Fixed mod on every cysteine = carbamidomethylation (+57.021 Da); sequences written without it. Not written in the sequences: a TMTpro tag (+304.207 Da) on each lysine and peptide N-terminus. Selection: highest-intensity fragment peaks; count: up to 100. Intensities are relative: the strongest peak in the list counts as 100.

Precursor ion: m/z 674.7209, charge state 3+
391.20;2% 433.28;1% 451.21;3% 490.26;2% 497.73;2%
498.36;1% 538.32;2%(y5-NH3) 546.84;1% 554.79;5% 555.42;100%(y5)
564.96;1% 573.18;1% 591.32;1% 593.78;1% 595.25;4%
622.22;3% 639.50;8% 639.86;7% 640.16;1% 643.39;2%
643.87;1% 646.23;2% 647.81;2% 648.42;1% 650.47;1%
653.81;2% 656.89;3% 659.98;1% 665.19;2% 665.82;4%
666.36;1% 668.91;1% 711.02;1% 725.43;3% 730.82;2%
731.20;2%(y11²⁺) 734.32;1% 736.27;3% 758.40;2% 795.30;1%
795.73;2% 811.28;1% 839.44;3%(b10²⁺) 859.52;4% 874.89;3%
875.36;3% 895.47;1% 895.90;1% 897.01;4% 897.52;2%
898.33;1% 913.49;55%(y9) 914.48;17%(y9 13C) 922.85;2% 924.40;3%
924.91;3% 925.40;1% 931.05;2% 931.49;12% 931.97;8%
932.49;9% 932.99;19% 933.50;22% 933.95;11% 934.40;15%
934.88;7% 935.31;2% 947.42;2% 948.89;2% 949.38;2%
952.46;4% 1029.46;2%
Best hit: QEKDPSSSPLAVR
Assignment confidence: firm
PTMs: only the fixed ones
Share of listed intensity explained: 44%
Backbone bonds with an ion: 4 of 12
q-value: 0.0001
Protein's organism: Streptomyces formicae
Neutral mass: 2021.141 Da
Order taken from the database: Q1-E2, K3-D4, P5-S8, P9-L10, A11-R13

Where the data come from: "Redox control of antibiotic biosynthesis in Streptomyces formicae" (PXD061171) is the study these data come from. The specimen is from Streptomyces formicae. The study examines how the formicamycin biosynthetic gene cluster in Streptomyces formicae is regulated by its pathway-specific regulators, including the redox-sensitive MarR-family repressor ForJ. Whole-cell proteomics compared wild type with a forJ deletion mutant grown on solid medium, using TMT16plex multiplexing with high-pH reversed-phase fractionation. The sample: material: whole-cell biomass; medium: SFM agar; time: 5 days growth. Proteolysis: trypsin. The fragmentation method was CID, and the measurements were made on Orbitrap Eclipse. Fragment m/z values are accurate only to about 0.5.